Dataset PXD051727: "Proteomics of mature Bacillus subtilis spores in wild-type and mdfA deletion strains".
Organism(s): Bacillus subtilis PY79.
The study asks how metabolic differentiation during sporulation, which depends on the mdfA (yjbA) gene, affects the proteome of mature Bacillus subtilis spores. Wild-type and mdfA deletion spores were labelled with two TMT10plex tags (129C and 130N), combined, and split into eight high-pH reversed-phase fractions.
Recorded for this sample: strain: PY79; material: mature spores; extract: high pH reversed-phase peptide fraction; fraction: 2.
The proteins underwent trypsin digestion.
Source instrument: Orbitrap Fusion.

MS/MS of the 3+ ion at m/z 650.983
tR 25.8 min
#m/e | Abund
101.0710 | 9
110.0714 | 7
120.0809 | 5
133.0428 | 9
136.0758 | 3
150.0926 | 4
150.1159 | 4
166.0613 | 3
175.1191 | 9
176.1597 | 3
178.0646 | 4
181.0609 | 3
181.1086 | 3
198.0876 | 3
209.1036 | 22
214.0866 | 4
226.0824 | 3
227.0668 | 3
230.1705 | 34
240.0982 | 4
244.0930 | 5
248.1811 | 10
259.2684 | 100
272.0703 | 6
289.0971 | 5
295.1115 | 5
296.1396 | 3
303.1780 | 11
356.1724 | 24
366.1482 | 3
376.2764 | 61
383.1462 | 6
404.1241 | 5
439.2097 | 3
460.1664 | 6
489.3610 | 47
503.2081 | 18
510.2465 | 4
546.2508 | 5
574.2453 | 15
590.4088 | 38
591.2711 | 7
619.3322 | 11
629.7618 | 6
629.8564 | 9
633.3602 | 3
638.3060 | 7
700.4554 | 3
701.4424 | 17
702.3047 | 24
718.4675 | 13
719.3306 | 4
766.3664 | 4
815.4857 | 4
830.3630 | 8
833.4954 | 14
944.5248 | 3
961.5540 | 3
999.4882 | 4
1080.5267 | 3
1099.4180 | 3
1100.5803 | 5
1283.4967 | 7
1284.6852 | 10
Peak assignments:
y1 376.2764
y2 489.3610
y3 590.4088
y4 718.4675
y5 833.4954
y6 961.5540
b2 209.1036
b3 356.1724
b4 503.2081
b5 574.2453
b6 702.3047
b7 830.3630
y4-H2O 700.4554
y4-NH3 701.4424
y5-H2O 815.4857
y6-NH3 944.5248
b4-CH4SO 439.2097
b5-CH4SO 510.2465
b6-CH4SO 638.3060
b7-CH4SO 766.3664
a2 181.1086
a5 546.2508
internal-QD 244.0930
internal-QC[+57.0215] 289.0971
internal-FM[+15.9949] 295.1115
internal-FM[+15.9949]A 366.1482
internal-C[+57.0215]QD 404.1241
Imm-Q 101.0710
Imm-H 110.0714
Imm-F 120.0809
Imm-C(cam) 133.0428
whole tag 230.1705
First choice: AHFM[+15.9949]AQQC[+57.0215]QDQTLK[+229.1629], 99%
Formula: C79[13C]4H132N23[15N]O26S2
Monoisotopic mass: 1949.9291 Da
Share of listed intensity explained: 62%
Bond coverage: 12 of 13
Protein match: Uncharacterized protein YuzM (yuzM, C0H3R1)
Location: 36-49
Organism: Bacillus subtilis
Order not shown by the fragments: A1-H2